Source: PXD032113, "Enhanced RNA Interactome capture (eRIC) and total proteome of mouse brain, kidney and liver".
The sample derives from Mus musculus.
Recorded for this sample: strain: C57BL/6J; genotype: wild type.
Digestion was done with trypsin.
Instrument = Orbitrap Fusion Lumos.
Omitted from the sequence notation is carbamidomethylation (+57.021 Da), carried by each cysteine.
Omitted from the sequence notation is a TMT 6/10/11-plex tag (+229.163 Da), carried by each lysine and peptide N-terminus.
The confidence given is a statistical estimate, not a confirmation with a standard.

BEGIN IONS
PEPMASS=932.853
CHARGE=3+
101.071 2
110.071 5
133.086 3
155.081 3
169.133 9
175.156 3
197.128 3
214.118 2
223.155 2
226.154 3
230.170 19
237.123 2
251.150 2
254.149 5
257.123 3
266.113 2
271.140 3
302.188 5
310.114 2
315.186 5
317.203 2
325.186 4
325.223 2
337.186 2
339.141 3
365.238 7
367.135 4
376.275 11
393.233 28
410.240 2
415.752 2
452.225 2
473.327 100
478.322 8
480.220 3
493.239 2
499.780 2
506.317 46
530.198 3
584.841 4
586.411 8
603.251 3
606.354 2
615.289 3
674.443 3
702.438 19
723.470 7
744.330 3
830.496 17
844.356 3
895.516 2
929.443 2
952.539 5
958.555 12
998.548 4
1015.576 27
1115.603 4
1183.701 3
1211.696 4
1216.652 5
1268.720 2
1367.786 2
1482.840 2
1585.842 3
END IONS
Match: YIPVQQGPVGVNVTYGGDHIPK (confidence 0.99)
Molecular formula: C123[13C]8H204N30[15N]2O35 | Explained intensity: 85% | Backbone bonds with an ion: 17 of 21 | Protein: Filamin-A (Flna, Q8BTM8) | Observed mass: 2795.537 Da | Order taken from the database: P3-V4, P8-V9, N12-V13, G17-D18
Assigned peaks: 101.071: Q immonium | 110.071: H immonium | 155.081: internal GP | 169.133: internal PV-CO | 197.128: internal PV | 214.118: internal VN | 223.155: internal HI-CO | 230.170: whole tag | 251.150: internal HI | 254.149: internal GPV | 257.123: internal QQ | 271.140: internal GVN | 310.114: internal GDH | 325.186: internal PVQ | 365.238: a1 | 367.135: internal GGDH | 376.275: y1 | 393.233: b1 | 473.327: y2 | 478.322: a2 | 506.317: b2 | 586.411: y3 | 674.443: a4 | 702.438: b4 | 723.470: y4 | 830.496: b5 | 895.516: y6 | 952.539: y7 | 958.555: b6 | 998.548: b7-NH3 | 1015.576: b7 | 1115.603: y8 | 1183.701: a9 | 1211.696: b9 | 1216.652: y9 | 1268.720: b10 | 1367.786: b11 | 1585.842: y13